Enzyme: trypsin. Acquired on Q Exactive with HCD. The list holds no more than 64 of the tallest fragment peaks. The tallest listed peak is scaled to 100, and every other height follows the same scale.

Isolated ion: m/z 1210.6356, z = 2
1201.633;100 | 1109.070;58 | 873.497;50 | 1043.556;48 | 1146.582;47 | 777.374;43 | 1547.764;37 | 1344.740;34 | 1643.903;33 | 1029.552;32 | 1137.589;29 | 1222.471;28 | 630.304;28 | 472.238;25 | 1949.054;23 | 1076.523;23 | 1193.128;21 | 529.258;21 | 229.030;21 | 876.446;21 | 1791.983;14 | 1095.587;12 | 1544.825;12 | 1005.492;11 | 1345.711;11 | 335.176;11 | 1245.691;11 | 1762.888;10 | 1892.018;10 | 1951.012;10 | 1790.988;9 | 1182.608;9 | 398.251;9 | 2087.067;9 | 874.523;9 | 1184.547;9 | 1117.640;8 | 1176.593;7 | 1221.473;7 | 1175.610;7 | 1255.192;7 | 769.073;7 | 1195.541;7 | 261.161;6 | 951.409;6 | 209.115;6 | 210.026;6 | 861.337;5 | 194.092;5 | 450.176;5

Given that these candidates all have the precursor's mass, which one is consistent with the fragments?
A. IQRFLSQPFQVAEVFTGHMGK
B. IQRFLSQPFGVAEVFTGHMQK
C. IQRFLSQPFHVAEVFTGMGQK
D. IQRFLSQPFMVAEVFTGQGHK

Option A. Compare the matched b and y ions: 23 for A, 7 for B, 5 for C and 5 for D.

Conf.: 0.99
Annotation:
335.176,y3
472.238,y4
529.258,y5
630.304,y6
777.374,y7
876.446,y8
1005.492,y9
1076.523,y10
1175.610,y11
1547.764,y14
1762.888,y16
398.251,b3
873.497,b7
1117.640,b9
1245.691,b10
1344.740,b11
1544.825,b13
1643.903,b14
1790.988,b15
1892.018,b16
1949.054,b17
1043.556,b18++
1109.070,b19++
1137.589,b20++
1201.633,p-H2O++
261.161,int FL
1791.983,b15 iso1